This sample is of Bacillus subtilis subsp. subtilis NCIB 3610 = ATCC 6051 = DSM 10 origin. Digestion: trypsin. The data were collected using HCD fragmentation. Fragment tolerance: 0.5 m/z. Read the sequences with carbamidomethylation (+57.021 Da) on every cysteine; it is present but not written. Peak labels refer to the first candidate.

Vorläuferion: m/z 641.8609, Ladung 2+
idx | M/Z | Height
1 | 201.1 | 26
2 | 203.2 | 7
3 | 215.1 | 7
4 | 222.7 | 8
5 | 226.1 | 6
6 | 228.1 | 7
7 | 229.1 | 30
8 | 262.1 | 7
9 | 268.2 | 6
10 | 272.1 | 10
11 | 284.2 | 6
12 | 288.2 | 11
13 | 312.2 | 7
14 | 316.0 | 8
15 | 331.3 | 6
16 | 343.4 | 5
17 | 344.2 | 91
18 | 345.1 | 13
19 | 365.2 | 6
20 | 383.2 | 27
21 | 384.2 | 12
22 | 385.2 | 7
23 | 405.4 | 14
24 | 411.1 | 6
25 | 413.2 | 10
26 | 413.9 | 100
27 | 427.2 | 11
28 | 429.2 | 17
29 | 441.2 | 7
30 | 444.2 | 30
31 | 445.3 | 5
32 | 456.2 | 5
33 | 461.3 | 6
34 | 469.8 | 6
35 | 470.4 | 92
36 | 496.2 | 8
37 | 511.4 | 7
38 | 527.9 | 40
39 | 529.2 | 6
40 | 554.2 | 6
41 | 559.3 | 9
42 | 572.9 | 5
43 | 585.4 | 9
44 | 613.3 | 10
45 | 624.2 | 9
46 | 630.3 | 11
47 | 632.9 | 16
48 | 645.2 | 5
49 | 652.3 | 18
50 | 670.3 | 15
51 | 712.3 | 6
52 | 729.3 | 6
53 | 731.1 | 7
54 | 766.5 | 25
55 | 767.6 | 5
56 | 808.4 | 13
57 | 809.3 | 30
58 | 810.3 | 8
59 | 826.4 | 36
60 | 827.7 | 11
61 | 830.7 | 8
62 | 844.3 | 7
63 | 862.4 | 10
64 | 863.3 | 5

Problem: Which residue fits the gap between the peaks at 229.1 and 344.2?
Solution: Measured gap 115.1 versus residue mass 115.0: a match to aspartate (D).

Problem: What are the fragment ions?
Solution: 331.3 -> y2 +RR, 444.2 -> y3 +I, 559.3 -> y4 +D, 630.3 -> y5 +A, 729.3 -> y6 +V, 365.2 -> y6++, 826.4 -> y7 +P, 413.9 -> y7++, 470.4 -> y8++ +I, 527.9 -> y9++ +D, 585.4 -> y10++ +D, 229.1 -> b2 +LD, 344.2 -> b3 +D, 554.2 -> b5 +IP, 427.2 -> y3-NH3, 613.3 -> y5-NH3, 712.3 -> y6-NH3, 808.4 -> y7-H2O, 201.1 -> a2, 429.2 -> a4, 632.9 -> prec-H2O++, 445.3 -> y3 isotope

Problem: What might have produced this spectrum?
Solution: LDDIPVADIRR
Match probability: 99%
Alternative assignments: none found

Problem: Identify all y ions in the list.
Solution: y2, y3, y4, y5, y6, y7, y8, y9 and y10.

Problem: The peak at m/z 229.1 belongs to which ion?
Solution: The ion b2 accounts for m/z 229.1: the first 2 residues (LD), charge 1+.